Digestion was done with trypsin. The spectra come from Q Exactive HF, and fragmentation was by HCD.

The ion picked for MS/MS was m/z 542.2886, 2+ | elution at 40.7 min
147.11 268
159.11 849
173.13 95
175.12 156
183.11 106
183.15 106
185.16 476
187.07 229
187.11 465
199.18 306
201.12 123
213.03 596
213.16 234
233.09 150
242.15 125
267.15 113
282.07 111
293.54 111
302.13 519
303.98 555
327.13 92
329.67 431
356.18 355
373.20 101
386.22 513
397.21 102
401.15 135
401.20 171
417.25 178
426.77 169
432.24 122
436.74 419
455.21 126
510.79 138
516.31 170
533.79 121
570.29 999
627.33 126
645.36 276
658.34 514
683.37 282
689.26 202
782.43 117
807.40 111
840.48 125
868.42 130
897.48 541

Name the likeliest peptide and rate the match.
SVDVIPDNPK
Estimated confidence: 99%
Also possible: n/a

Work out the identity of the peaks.
y1 = 147.11; y5 = 570.29; y6 = 683.37; y7 = 782.43; y8 = 897.48; b2 = 187.11; b3 = 302.13; b4 = 401.20; a2 = 159.11; internal-PDN = 327.13

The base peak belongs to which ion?
The peak at m/z 570.29 is the ion y5, which here means the last 5 residues (PDNPK), charge 1+.

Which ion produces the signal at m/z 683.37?
Peak at m/z 683.37, assigned y6: the last 6 residues (IPDNPK), charge 1+.

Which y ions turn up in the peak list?
y1, y5, y6, y7 and y8.